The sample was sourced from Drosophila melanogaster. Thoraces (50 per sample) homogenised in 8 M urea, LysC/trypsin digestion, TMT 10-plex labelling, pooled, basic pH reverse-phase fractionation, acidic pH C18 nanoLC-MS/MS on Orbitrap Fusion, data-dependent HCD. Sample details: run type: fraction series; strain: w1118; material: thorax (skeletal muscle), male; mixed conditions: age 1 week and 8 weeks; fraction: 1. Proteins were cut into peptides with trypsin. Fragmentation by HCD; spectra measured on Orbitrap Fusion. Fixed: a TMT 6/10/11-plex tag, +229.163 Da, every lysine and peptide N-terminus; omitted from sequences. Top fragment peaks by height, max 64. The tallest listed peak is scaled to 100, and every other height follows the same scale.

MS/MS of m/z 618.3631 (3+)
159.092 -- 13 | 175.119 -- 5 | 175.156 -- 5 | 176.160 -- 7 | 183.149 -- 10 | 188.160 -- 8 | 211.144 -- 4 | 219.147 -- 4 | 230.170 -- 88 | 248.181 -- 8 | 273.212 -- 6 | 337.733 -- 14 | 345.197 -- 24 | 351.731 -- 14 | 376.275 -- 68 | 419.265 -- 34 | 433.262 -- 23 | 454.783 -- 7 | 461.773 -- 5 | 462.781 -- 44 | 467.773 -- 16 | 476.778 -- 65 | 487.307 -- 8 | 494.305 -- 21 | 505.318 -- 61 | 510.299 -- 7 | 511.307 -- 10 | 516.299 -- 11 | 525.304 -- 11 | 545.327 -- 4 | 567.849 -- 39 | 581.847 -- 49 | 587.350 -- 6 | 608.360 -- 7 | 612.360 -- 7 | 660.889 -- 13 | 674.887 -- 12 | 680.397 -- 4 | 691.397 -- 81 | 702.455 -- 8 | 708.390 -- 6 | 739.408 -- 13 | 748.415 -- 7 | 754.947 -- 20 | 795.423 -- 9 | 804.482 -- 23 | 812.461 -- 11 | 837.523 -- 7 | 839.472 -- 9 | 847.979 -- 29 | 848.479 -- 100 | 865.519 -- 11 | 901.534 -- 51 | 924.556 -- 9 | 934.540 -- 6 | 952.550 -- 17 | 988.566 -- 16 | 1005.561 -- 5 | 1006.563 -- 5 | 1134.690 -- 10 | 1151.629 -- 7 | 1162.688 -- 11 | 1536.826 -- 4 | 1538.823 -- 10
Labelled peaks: 230.170 cleaved tag; 691.397 y3; 376.275 y1; 476.778 b4 2+; 505.318 y2; 901.534 y5; 581.847 b6 2+; 345.197 b1; 433.262 b3 2+; 804.482 y4; 754.947 y8 2+; 952.550 b4; 467.773 b4-H2O 2+; 988.566 y6; 351.731 b2 2+; 739.408 b8 2+; 159.092 immonium W; 674.887 b7 2+; 865.519 b3; 525.304 b5 2+; 1162.688 b6; 516.299 b5-H2O 2+; 183.149 PL-CO internal; 1134.690 a6; 924.556 a4; 702.455 b2; 487.307 y2-H2O; 837.523 a3; 608.360 KYS internal; 1151.629 y7; 612.360 p-H2O 3+; 934.540 b4-H2O; 211.144 PL internal
Interpretation: DKYSPLWEK
Match confidence: secure, 99%
Also possible: none
PTMs: only the fixed ones | Theoretical neutral mass: 1852.0703 Da | Error: -1.5 ppm | Bonds covered: 8 of 8 | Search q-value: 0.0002 | Species: Drosophila melanogaster | Neutral mass: 1852.067 Da | Order not shown by the fragments: none